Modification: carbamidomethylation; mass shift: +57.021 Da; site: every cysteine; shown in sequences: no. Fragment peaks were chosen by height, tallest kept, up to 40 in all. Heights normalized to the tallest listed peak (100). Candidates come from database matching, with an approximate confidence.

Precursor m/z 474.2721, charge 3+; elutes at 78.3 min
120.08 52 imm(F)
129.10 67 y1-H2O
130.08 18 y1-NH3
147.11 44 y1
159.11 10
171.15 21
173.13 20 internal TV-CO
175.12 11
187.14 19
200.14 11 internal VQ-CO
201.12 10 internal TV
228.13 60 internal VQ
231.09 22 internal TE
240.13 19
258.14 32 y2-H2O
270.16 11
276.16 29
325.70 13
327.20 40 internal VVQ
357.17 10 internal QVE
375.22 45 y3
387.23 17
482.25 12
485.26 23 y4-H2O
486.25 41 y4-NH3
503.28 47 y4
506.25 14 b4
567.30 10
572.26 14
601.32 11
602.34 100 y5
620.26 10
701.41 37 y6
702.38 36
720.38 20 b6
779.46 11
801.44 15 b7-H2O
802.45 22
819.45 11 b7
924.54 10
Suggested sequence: FKTELTVVQVEK
Confidence: very high
Modified residues: none
Formula: C65H109N15O20
Calculated monoisotopic mass: 1419.7973 Da
Precursor error: -2.0 ppm
Cleavages seen: 6 of 11
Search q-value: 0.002
Order not shown by the fragments: F1-E4, L5-T6, V10-E11

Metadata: Sample details: organism: Nicotiana benthamiana. The proteins were cleaved with trypsin. Instrument: Orbitrap Exploris 480; fragmentation: HCD.